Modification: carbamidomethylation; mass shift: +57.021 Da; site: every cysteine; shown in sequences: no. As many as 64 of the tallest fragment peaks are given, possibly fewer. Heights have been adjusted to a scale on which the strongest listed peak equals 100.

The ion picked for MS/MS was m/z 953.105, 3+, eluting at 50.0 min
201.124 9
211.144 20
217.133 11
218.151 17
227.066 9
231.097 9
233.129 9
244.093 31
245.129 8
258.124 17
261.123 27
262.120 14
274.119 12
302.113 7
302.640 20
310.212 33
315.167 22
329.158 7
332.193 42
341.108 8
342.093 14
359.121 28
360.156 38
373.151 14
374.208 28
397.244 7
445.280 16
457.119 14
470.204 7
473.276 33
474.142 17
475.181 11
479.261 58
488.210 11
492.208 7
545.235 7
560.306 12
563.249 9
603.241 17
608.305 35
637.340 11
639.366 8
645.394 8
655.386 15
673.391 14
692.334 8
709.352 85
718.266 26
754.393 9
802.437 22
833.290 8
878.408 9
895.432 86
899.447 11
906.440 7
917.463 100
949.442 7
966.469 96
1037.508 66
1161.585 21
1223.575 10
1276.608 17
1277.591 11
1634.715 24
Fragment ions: 917.463 -> b8, 966.469 -> y8, 895.432 -> y7, 709.352 -> y6, 1037.508 -> y9, 479.261 -> y4, 332.193 -> y3, 360.156 -> DPF internal, 608.305 -> y5, 310.212 -> PIV internal, 473.276 -> b4, 244.093 -> DQ internal, 374.208 -> b3, 359.121 -> DQD internal, 261.123 -> b2, 718.266 -> PFDQDD internal, 1634.715 -> b14, 315.167 -> y3-NH3, 802.437 -> b7, 1161.585 -> b10, 211.144 -> PI internal, 603.241 -> PFDQD internal, 218.151 -> y2, 1276.608 -> b11, 258.124 -> WA internal, 445.280 -> a4, 655.386 -> b6-H2O, 262.120 -> FN internal, 673.391 -> b6, 373.151 -> DWA internal, 274.119 -> DW-CO internal, 560.306 -> b5, 475.181 -> DPFD internal, 217.133 -> PF-CO internal, 899.447 -> b8-H2O, 1223.575 -> y10, 233.129 -> a2, 878.408 -> y7-NH3, 231.097 -> TE internal, 201.124 -> y2-NH3, 245.129 -> PF internal, 645.394 -> a6, 397.244 -> PIVS internal, 492.208 -> TEFN internal, 302.113 -> DW internal, 949.442 -> y8-NH3
Candidates:
* YPIVSIEDPFDQDDWAAWTEFNAK (prob. 0.99)
Monoisotopic mass: 2856.2919 Da; Bond coverage: 18 of 23; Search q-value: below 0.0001; Protein: Enolase (EmuJ_000514200, A0A068Y6F2); Protein positions: 288-311; Organism: Echinococcus multilocularis; Order not fixed by the main ion series: Y1-P2, P9-F10, Q12-D14, A23-K24

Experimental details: Organism: Echinococcus multilocularis. The study characterises the proteome of in vitro grown Echinococcus multilocularis metacestodes, comparing vesicle tissue, vesicle fluid and conditioned culture medium, plus vesicle fluid from infected mice, and uses targeted proteomics to follow uptake of HA-tagged antigen B subunits. Sample details: material: metacestode vesicle tissue; method: nanoLC C18, Q Exactive, data-dependent label-free. Protease: trypsin. Acquired with HCD fragmentation.